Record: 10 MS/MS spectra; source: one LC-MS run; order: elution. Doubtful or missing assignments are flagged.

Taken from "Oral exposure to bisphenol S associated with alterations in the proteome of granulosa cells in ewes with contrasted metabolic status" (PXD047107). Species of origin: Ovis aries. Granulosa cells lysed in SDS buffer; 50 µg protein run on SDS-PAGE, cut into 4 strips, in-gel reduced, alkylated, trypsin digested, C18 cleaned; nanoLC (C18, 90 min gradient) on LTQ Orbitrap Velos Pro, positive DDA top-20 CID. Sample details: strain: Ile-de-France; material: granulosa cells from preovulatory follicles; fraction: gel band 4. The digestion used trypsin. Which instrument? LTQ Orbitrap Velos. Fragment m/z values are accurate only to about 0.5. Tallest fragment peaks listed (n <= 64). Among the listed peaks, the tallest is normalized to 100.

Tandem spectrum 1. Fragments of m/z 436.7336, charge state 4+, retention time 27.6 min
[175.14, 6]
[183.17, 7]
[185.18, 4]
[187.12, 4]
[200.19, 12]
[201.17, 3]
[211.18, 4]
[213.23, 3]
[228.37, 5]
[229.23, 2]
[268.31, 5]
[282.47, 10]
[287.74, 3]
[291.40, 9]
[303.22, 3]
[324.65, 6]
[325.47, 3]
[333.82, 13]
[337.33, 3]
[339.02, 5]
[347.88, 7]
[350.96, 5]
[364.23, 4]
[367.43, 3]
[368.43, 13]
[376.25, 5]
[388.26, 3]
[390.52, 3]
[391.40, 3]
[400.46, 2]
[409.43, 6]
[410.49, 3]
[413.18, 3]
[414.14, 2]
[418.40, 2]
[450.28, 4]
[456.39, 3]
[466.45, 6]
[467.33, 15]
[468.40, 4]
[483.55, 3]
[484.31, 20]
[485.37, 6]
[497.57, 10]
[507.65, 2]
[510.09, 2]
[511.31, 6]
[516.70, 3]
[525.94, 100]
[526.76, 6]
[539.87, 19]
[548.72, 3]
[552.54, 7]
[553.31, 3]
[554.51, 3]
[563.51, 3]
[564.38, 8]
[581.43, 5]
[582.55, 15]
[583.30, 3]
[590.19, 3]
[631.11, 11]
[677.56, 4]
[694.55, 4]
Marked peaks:
mz,ion
175.14,y1
291.40,b5(2+)
303.22,y3
368.43,y6(2+)
413.18,b3
467.33,b4-NH3
468.40,b4-NH3 isotope
484.31,b4
485.37,b4 isotope
497.57,y8(2+)
525.94,y9(2+)
564.38,b5-NH3
581.43,b5
582.55,y10(2+)
631.11,y11(2+)
694.55,b6
Best candidate: [Carbamidomethyl]-QKVAPLGEEFREGAR
ID confidence: 60%
Alternative assignments: QK[Carbamidomethyl]VAPLGEEFREGAR (10%)
Positional isomers that this scan does not fully resolve.

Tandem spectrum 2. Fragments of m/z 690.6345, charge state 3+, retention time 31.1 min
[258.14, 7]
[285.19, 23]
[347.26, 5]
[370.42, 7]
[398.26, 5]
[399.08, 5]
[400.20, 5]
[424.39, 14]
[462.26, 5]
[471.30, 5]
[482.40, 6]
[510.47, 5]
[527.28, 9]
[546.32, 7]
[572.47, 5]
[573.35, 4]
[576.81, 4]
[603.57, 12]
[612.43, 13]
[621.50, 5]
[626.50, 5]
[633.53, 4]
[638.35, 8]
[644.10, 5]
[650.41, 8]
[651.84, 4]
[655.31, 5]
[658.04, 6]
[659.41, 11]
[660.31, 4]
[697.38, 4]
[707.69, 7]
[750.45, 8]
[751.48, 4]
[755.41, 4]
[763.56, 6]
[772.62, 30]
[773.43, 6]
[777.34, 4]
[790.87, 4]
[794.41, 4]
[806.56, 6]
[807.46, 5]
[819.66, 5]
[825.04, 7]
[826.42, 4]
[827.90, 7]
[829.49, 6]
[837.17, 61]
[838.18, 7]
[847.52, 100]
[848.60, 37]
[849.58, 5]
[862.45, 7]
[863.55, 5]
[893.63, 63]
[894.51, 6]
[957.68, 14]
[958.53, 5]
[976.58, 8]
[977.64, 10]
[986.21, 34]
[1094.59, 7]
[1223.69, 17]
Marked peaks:
mz,ion
285.19,b3
347.26,y3
398.26,b4
424.39,y7(2+)
462.26,y4
527.28,b5
572.47,y5-H2O
603.57,b10-H2O(2+)
612.43,b10(2+)
638.35,b6-H2O
750.45,y6
751.48,y6 isotope
772.62,y12(2+)
829.49,y7-H2O
837.17,y13(2+)
847.52,y7
848.60,y7 isotope
862.45,b14(2+)
893.63,y14(2+)
957.68,y15(2+)
986.21,y16(2+)
1223.69,b10
Best candidate: VGQLEEQC[Carbamidomethyl]QEPC[Carbamidomethyl]QDTVK and a sodium ion in place of a proton (+21.982 Da), position not fixed by the fragments
ID confidence: 90%

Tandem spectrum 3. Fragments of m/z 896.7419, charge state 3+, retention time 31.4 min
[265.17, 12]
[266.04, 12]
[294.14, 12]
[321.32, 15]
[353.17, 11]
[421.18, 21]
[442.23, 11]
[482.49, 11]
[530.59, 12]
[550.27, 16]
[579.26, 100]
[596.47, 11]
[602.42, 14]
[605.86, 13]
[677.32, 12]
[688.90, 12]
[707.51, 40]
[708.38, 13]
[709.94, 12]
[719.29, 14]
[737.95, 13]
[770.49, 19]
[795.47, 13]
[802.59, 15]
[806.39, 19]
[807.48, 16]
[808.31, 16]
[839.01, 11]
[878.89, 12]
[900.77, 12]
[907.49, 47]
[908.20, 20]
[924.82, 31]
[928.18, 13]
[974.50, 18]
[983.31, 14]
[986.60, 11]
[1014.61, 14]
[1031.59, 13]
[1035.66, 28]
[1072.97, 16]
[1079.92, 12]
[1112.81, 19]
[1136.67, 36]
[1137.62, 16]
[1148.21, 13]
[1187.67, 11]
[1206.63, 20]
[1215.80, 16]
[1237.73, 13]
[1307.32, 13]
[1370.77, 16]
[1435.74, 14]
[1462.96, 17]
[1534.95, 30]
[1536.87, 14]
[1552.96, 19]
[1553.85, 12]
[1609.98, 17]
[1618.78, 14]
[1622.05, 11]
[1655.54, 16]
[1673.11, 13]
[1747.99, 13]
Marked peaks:
mz,ion
266.04,y2
421.18,b4-H2O
482.49,y4
579.26,y5
707.51,y6
708.38,y6 isotope
806.39,y7
839.01,y22(3+)
907.49,y8
1035.66,y9
1136.67,y10
1137.62,y10 isotope
Best candidate: SSYTC[Carbamidomethyl]EVTHE[Methyl]GSTVTKTVKPSEC[Carbamidomethyl]S
ID confidence: 20%
Alternative assignments: SSYTC[Carbamidomethyl]E[Methyl]VTHEGSTVTKTVKPSEC[Carbamidomethyl]S (10%)
Positional isomers that this scan does not fully resolve.

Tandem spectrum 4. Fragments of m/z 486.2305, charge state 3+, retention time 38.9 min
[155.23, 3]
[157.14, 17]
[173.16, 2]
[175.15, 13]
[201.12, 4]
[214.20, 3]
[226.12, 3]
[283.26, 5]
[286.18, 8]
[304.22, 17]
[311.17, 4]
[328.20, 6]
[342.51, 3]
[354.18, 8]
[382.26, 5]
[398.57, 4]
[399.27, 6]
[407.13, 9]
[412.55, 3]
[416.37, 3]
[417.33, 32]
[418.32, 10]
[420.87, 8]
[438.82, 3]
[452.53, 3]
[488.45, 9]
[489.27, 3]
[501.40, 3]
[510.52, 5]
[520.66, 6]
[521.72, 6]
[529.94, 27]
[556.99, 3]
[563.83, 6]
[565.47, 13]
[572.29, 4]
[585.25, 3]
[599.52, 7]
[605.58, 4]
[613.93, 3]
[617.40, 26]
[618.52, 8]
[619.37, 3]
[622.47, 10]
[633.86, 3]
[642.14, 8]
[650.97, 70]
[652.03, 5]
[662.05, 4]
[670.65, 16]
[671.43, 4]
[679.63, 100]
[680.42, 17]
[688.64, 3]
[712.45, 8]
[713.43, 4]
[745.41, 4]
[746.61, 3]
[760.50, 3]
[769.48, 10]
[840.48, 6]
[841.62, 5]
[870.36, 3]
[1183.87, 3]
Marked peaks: nothing assigned
Best candidate: no reliable match

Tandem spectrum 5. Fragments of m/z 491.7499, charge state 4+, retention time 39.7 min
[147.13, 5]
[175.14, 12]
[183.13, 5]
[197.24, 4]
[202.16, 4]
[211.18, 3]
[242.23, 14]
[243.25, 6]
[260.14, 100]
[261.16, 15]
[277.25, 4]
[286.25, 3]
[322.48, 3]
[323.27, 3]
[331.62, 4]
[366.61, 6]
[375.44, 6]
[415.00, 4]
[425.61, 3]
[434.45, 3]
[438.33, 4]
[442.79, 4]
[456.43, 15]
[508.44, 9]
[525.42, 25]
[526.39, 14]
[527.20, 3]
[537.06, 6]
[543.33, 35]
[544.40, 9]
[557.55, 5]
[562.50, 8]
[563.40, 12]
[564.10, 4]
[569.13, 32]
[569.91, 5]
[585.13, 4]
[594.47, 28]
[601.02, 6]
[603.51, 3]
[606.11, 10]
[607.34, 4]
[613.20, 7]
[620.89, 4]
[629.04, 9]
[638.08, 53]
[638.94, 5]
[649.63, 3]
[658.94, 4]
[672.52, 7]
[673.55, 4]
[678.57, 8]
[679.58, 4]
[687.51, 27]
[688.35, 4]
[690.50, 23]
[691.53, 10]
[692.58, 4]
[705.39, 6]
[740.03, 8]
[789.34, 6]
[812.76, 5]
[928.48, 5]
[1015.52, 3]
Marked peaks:
mz,ion
147.13,y1
211.18,b2-NH3
242.23,y2-H2O
260.14,y2
323.27,b3-H2O
456.43,b4
508.44,y8(2+)
525.42,b5-H2O
543.33,b5
544.40,b5 isotope
569.13,b15(3+)
594.47,y10(2+)
629.04,y11-H2O(2+)
638.08,y11(2+)
690.50,b6
691.53,b6 isotope
1015.52,y8
Best candidate: KVLDSFSN[Deamidated]GM[Oxidation]KHLDDLK
ID confidence: 95%
Mass error: -0.8 ppm; Matched intensity: 57%

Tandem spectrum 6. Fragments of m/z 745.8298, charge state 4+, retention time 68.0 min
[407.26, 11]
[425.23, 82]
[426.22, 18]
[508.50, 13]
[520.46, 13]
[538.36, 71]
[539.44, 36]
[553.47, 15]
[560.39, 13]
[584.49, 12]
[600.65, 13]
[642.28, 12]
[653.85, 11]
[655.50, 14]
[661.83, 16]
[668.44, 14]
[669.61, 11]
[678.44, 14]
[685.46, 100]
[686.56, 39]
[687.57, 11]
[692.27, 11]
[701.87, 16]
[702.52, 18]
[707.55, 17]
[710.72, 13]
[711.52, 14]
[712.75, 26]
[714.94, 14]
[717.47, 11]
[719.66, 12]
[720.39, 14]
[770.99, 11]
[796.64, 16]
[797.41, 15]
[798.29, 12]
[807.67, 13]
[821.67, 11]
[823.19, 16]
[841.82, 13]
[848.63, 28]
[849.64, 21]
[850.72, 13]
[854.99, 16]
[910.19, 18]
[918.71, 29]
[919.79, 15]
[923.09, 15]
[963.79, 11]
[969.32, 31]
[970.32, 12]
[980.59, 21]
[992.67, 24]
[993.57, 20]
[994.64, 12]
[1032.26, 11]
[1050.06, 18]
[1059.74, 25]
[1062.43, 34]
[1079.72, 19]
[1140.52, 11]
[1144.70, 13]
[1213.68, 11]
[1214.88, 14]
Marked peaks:
mz,ion
425.23,y3
426.22,y3 isotope
538.36,y4
668.44,b6-H2O or y5-NH3
685.46,y5
686.56,y5 isotope
848.63,y6
992.67,y8
Best candidate: QPESEDKYGTTTSQLDADGSYFLYSR and a sodium ion in place of a proton (+21.982 Da), position not fixed by the fragments
ID confidence: 90%

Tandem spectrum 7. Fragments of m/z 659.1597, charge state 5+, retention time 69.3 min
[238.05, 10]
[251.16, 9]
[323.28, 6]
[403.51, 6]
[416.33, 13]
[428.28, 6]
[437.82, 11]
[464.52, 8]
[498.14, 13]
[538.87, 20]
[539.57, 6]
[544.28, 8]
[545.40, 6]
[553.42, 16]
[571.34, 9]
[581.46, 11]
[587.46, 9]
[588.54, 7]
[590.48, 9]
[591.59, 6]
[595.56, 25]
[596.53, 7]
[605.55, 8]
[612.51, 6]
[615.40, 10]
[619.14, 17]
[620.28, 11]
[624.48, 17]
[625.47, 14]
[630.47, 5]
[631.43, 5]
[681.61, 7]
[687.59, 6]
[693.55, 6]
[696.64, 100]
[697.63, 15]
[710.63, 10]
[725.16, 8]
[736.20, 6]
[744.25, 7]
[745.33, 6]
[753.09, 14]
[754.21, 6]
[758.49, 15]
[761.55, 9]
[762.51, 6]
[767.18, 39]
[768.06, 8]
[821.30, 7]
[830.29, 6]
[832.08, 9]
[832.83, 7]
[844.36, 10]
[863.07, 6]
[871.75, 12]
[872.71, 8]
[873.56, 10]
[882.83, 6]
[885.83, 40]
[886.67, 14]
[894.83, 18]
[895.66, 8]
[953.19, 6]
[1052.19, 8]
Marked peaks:
mz,ion
416.33,y3
437.82,y7(2+)
538.87,b11(2+) or y9(2+)
553.42,y4
595.56,b12(2+) or y10(2+)
624.48,y5
696.64,y12(2+)
710.63,b14(2+)
753.09,y13(2+)
761.55,y6
767.18,b15(2+)
832.08,y15(2+)
844.36,b17(2+)
871.75,y16-H2O(2+)
885.83,b18-H2O(2+)
894.83,b18(2+)
1052.19,y19(2+) or b21(2+)
Best candidate: VAAALTK[Carbamidomethyl]AVGHLDDLPGTLSDLSDLHAHKLR
ID confidence: 20%
Alternative assignments: [Carbamidomethyl]-VAAALTKAVGHLDDLPGTLSDLSDLHAHKLR (20%); VAAALTKAVGH[Carbamidomethyl]LDDLPGTLSDLSDLHAHKLR (10%)
Positional isomers that this scan does not fully resolve.

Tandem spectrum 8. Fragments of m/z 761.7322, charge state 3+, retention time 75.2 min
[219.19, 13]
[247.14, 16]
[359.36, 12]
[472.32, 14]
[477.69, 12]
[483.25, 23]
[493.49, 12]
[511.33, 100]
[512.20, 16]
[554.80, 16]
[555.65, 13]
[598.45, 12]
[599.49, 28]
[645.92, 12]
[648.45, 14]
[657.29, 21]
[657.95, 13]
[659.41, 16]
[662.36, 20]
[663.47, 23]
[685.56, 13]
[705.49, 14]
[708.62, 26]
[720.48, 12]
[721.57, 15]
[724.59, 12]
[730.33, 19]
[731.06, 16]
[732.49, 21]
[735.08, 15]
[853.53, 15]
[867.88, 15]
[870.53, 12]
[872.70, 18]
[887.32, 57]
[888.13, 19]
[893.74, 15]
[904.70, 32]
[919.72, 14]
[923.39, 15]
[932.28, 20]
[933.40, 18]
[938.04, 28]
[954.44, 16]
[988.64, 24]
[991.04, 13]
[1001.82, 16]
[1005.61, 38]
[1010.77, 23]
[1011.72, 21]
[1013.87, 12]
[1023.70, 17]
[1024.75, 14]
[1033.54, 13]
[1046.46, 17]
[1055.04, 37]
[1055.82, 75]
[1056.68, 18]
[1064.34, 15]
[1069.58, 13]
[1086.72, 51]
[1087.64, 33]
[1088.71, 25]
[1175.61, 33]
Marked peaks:
mz,ion
219.19,a2
247.14,b2
511.33,y4 or b4
554.80,b9(2+)
645.92,y11(2+)
887.32,y15(2+) or b15(2+)
904.70,y7
991.04,b17(2+)
1005.61,y8
1055.04,b18(2+)
1175.61,y10
Best candidate: VFLENVIRDAVTYTEHAKR and a sodium ion in place of a proton (+21.982 Da), position not fixed by the fragments
ID confidence: 90%
Protein match: Histone H4 (JEQ12_000786, A0A836CVN3)

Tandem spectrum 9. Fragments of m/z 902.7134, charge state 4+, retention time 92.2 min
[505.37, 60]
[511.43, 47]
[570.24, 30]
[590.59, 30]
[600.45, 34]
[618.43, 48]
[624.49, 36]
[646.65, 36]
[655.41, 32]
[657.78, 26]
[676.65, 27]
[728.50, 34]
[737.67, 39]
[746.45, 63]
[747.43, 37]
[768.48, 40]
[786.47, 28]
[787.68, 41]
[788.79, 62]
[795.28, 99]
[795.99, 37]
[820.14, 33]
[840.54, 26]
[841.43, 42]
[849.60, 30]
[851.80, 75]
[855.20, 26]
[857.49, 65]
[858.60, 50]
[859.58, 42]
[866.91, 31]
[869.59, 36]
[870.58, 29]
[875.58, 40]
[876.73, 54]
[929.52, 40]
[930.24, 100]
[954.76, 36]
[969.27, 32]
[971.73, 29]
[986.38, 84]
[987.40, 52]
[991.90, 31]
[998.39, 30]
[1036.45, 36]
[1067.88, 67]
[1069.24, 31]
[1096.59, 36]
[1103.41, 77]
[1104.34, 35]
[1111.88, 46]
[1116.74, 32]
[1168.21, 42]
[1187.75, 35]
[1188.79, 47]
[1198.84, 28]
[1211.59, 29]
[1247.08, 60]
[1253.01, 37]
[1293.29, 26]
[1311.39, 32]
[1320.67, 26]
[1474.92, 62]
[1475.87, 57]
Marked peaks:
mz,ion
505.37,b5
511.43,y4
600.45,b6-H2O
618.43,b6
624.49,y5
657.78,y17(3+)
728.50,b8-H2O
746.45,b8
747.43,b8 isotope
929.52,y16(2+)
986.38,y17(2+)
1067.88,y18(2+)
1103.41,y19(2+)
1116.74,b11
1187.75,b12
1211.59,y21(2+)
1247.08,y22(2+)
1311.39,y23(2+)
1320.67,b25(2+)
Best candidate: FQSAAIGALQEASEAYLVGLFE[Methyl]DTNLC[Carbamidomethyl]AIHAKR
ID confidence: 40%
Alternative assignments: FQSAAIGALQEASEAYLVGLFED[Methyl]TNLC[Carbamidomethyl]AIHAKR (30%); FQSAAIGALQEASEAYLVGLFEDTNLC[Carbamidomethyl]AIHAK[Methyl]R (5%)
Positional isomers that this scan does not fully resolve.

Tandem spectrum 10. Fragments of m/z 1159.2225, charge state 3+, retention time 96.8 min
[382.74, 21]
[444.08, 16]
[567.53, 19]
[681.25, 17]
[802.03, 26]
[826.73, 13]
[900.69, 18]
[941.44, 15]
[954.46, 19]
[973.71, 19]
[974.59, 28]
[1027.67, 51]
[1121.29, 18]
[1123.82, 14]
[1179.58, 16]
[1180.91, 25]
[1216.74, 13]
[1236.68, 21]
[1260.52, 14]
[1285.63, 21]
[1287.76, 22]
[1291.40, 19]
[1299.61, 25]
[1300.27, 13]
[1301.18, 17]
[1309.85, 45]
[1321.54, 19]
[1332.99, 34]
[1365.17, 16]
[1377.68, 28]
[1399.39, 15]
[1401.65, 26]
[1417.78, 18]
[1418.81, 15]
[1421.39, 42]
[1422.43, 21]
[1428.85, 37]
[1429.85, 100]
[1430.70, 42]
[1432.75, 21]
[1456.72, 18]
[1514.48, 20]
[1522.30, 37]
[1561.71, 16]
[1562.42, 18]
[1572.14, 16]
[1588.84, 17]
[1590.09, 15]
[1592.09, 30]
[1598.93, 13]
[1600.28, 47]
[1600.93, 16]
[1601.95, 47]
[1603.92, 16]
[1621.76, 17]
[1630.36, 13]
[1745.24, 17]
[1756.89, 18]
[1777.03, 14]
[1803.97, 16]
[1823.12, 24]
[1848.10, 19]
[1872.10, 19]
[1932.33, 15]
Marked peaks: nothing assigned
Best candidate: unassigned